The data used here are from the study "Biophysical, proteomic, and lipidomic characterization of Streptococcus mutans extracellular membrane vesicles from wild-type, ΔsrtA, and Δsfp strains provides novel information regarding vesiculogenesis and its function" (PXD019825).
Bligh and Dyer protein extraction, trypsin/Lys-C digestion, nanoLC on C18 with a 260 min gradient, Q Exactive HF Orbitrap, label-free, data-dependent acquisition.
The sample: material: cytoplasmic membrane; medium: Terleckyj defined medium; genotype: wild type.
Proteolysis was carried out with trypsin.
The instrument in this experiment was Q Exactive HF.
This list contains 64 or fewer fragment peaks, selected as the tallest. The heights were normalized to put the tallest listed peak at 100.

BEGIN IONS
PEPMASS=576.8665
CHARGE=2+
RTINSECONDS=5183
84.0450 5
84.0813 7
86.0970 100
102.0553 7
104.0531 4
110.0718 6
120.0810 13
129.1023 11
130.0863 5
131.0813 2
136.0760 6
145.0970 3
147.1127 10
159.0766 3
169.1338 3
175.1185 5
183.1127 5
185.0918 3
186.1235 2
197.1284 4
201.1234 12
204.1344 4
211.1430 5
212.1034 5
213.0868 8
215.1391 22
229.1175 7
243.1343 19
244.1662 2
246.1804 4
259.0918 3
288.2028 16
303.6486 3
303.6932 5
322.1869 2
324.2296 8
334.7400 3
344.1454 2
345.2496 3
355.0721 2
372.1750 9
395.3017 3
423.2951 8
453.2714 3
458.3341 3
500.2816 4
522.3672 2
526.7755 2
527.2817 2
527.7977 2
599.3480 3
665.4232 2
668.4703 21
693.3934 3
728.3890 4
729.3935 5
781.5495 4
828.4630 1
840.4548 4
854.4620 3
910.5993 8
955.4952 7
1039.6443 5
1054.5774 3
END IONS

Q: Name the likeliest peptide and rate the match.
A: IEELPLLVVK
Confidence in the match: firm

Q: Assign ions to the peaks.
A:
84.0450,imm. E-H2O
84.0813,imm. K-NH3
86.0970,imm. L/I
102.0553,imm. E
129.1023,y1-H2O+
130.0863,y1-NH3+
147.1127,y1+
211.1430,internal LP
215.1391,a2+
243.1343,b2+
246.1804,y2+
259.0918,internal EE
324.2296,internal LPL
334.7400,y6++
345.2496,y3+
372.1750,b3+
423.2951,internal PLLV
453.2714,internal ELPL
458.3341,y4+
522.3672,internal PLLVV
668.4703,y6+
781.5495,y7+
910.5993,y8+
1039.6443,y9+

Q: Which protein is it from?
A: Transcriptional repressor NrdR (nrdR, Q8DS88), residues 44 to 53.

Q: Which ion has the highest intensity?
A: m/z 86.0970 is assigned as imm. L/I, that is, the immonium ion of leucine or isoleucine.